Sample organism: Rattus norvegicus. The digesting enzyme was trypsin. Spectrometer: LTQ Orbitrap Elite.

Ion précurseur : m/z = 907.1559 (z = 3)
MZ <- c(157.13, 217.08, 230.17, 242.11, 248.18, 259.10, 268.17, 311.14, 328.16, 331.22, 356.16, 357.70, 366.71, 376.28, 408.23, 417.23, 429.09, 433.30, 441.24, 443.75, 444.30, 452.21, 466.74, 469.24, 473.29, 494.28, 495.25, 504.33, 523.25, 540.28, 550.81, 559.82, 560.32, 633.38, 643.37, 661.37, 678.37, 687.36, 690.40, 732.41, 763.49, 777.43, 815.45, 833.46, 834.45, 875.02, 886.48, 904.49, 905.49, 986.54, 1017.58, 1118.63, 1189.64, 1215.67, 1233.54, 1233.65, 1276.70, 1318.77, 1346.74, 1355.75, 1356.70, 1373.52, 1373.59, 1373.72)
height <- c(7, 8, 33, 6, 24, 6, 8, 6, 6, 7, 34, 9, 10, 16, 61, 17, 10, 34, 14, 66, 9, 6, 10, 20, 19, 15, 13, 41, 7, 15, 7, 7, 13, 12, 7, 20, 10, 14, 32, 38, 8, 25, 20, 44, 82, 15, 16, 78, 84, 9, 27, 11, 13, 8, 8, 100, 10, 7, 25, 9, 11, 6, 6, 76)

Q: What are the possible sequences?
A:
1. (+229.16)-SGVSTATAITDIPSGNLAGSGEAGK(+229.16) - confident

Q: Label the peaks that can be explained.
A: 217.08 TD internal; 230.17 whole tag; 242.11 PSG internal; 259.10 SGN internal; 356.16 PSGN internal; 376.28 y1; 433.30 y2; 469.24 PSGNL internal; 473.29 b3; 504.33 y3; 540.28 PSGNLA internal; 560.32 b4; 633.38 y4; 643.37 b5-H2O; 661.37 b5; 687.36 y13^2; 690.40 y5; 732.41 b6; 777.43 y6; 815.45 b7-H2O; 833.46 b7; 834.45 y7; 886.48 b8-H2O; 904.49 b8; 905.49 y8; 1017.58 b9; 1118.63 b10; 1189.64 y11; 1233.65 b11; 1346.74 b12; 1356.70 y13-NH3; 1373.72 y13

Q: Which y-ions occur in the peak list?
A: y1, y2, y3, y4, y5, y6, y7, y8, y11 and y13.

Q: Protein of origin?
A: Coronin-1B (Coro1b, O89046), residues 423 to 447.

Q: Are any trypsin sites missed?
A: No site was missed.

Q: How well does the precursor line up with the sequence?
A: Calc. m/z 907.1553, error +0.6 ppm.